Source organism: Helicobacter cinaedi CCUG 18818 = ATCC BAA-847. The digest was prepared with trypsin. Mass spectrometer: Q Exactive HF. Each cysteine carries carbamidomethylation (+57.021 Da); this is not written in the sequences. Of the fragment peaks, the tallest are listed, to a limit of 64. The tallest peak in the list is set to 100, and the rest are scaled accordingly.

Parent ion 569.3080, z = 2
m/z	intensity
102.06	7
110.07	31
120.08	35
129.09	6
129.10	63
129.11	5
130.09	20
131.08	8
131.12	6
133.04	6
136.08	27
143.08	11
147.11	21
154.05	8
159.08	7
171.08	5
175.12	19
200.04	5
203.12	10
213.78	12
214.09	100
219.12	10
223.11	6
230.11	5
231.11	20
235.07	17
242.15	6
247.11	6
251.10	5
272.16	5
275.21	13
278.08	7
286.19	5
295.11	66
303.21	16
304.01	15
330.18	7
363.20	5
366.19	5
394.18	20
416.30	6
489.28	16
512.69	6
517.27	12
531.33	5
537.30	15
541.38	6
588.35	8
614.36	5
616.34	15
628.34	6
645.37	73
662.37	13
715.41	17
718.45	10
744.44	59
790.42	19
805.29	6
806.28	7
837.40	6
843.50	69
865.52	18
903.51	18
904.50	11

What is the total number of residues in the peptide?
Residues: 10.

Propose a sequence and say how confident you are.
1. FM[+15.9949]VVGVADRK [very high]

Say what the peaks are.
120.08: imm F, 129.10: y1-H2O, 129.11: imm R, 130.09: y1-NH3, 147.11: y1, 231.11: b2-CH4SO, 286.19: y2-NH3, 295.11: b2, 303.21: y2, 330.18: b3-CH4SO, 366.19: a3, 394.18: b3, 489.28: y4, 537.30: precursor-CH4SO 2+, 588.35: y5, 628.34: y6-NH3, 645.37: y6, 744.44: y7, 843.50: y8

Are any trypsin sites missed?
Missed cleavages: 1; C-terminal to R9.

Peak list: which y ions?
y1, y2, y4, y5, y6, y7 and y8.

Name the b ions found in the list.
b2 and b3.